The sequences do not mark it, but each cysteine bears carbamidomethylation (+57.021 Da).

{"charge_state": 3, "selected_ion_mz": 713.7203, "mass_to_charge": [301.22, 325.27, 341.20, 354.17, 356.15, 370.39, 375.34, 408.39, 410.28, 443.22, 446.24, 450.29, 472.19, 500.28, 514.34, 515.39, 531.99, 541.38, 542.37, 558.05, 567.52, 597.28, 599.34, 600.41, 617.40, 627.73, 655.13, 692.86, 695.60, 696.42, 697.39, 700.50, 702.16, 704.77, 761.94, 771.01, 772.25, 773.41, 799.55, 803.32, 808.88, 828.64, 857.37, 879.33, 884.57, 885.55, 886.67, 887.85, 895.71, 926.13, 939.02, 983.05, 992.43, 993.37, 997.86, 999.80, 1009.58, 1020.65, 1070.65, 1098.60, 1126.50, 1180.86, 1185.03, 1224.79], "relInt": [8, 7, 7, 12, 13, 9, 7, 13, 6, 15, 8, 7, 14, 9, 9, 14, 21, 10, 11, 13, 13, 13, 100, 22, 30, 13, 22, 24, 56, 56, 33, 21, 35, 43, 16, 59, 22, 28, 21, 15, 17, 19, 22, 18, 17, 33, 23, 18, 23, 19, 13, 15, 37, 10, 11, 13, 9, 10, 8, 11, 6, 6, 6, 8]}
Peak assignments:
| m/z | ion |
|---|---|
| 356.15 | y4 |
| 443.22 | y5 |
| 542.37 | y6 |
| 700.50 | y8 |
| 500.28 | y11++ |
| 992.43 | y20++ |
| 696.42 | b7 |
| 1009.58 | b10 |
| 599.34 | y7 or b6 |
| 761.94 | b15-H2O++ or y16-H2O++ |
| 771.01 | y16++ or b15++ |
| 799.55 | y9 or b16++ |
| 697.39 | b7 isotope |
ID: GVDVDIPLSIMTVVTGVSGSGK(+8.01) - 99%
Mods: a heavy SILAC label on K22
Elemental formula: C86[13C]6H159N21[15N]2O32S
Precursor mass error: +0.3 ppm
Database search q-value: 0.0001
Neutral mass: 2138.139 Da

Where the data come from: Taxon: Staphylococcus aureus subsp. aureus str. Newman. Recorded for this sample: strain: Newman; material: cells; medium: chemically defined medium without methionine; treatment: methionine addition after methionine deprivation; dose: 10 mM methionine. Proteins were subjected to digestion with trypsin. Fragment masses are of low resolution, good to about 0.5 m/z.